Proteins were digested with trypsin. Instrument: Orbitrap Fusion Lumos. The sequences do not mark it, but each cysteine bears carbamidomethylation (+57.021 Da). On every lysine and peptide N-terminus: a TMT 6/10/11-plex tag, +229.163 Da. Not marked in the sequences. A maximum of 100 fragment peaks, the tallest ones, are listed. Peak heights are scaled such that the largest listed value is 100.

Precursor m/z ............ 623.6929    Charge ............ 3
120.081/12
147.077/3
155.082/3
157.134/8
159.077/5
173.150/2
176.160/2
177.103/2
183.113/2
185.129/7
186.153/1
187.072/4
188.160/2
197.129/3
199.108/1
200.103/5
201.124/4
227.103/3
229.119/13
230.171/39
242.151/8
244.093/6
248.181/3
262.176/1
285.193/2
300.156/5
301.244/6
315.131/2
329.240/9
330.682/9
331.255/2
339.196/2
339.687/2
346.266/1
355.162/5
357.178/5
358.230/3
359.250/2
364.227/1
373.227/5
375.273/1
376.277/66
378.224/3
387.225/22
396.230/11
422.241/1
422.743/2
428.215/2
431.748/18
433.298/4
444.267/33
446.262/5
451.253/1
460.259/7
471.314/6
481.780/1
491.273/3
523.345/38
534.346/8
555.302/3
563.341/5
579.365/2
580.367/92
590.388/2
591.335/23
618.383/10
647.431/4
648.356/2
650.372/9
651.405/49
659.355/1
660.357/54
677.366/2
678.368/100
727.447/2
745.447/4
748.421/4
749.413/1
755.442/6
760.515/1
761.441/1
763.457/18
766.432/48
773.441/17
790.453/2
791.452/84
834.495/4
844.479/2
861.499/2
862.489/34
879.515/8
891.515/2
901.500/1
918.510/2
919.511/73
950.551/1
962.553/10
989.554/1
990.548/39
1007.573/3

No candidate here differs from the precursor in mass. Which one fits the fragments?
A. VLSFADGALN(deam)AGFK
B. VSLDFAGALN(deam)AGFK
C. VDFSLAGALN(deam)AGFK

C fits best.

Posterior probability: 0.99
Matched peaks: imm. F 120.081 | int(LA-CO) 157.134 | int(N(deam)A-CO) 159.077 | int(SL-H2O) 183.113 | int(LA) 185.129 | int(N(deam)A) 187.072 | int(AGA) 200.103 | int(SL) 201.124 | int(LN(deam)) 229.119 | intact tag 230.171 | int(LAG) 242.151 | int(N(deam)AG) 244.093 | y_2++ 262.176 | int(ALN(deam)) 300.156 | a_1 301.244 | b_1 329.240 | int(GALN(deam)) 357.178 | y_1-NH3 359.250 | y_1 376.277 | y_6-NH3++ 431.748 | b_2 444.267 | y_2 523.345 | a_3 563.341 | y_3 580.367 | b_3 591.335 | a_4 650.372 | y_4 651.405 | b_4-H2O 660.357 | b_4 678.368 | a_5 763.457 | y_5 766.432 | b_5-H2O 773.441 | b_5 791.452 | a_6 834.495 | b_6-H2O 844.479 | b_6 862.489 | y_6 879.515 | a_7 891.515 | b_7-H2O 901.500 | b_7 919.511 | y_7 950.551 | a_8 962.553 | b_8 990.548 | y_8 1007.573